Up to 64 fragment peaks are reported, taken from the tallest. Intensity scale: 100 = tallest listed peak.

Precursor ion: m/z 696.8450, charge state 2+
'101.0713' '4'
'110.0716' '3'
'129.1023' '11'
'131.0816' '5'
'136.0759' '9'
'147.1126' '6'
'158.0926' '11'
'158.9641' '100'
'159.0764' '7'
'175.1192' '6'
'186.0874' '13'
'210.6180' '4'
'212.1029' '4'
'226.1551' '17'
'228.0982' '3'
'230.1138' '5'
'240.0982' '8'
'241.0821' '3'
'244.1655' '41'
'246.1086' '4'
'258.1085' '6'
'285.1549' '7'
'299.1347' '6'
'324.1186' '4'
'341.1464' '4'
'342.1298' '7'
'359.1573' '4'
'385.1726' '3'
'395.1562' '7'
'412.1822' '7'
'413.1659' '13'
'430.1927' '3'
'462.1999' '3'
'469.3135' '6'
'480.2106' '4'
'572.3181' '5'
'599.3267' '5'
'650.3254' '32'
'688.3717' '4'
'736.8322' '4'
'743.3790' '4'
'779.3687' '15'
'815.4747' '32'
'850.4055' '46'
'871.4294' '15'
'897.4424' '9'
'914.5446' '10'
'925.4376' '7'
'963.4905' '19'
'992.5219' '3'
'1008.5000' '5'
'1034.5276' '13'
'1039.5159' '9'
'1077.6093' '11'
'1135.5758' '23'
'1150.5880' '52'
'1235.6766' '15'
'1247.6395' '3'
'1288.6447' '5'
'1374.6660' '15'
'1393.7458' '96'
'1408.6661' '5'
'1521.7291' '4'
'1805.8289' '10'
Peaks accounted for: y1 +R 175.1192 | y5 650.3254 | y6 +E 779.3687 | y7 +A 850.4055 | y8 +I 963.4905 | y9 +A 1034.5276 | y10 +T 1135.5758 | b2 +QE 258.1085 | b3 +T 359.1573 | b4 +A 430.1927 | y1-NH3 158.0926 | b2-H2O 240.0982 | b2-NH3 241.0821 | b3-H2O 341.1464 | b3-NH3 342.1298 | b4-H2O 412.1822 | b4-NH3 413.1659 | a1 101.0713 | a2 230.1138 | imm(Y) 136.0759
Proposed sequence: QETAIAEPQSYR
P(correct): 90%
Runners-up: none close
Modified residues: none; Molecular formula: C59H93N17O22; Theoretical neutral mass: 1391.6681 Da; Precursor mass error: +5.3 ppm; Backbone bonds with an ion: 7 of 11; From protein: Uncharacterized protein (NVIE_005330, A0A060HDC1); Location: 416-427; Neutral mass: 1391.675 Da; Residues the ladder does not order: Q1-E2, P8-Y11

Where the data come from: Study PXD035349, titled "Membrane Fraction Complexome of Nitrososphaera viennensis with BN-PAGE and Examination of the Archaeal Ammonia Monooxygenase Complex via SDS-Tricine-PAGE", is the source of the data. Organism of origin: Nitrososphaera viennensis EN76. Conditions of this sample: strain: EN76; material: membrane fraction; medium: freshwater medium with ammonium chloride and pyruvate; setting: continuous bioreactor culture; extract: n-dodecyl-beta-D-maltoside solubilised membrane proteins, gel bands. Proteolysis: trypsin. Measured on Q Exactive HF. Fragments with a clear isotope pattern were recalculated as singly charged ions.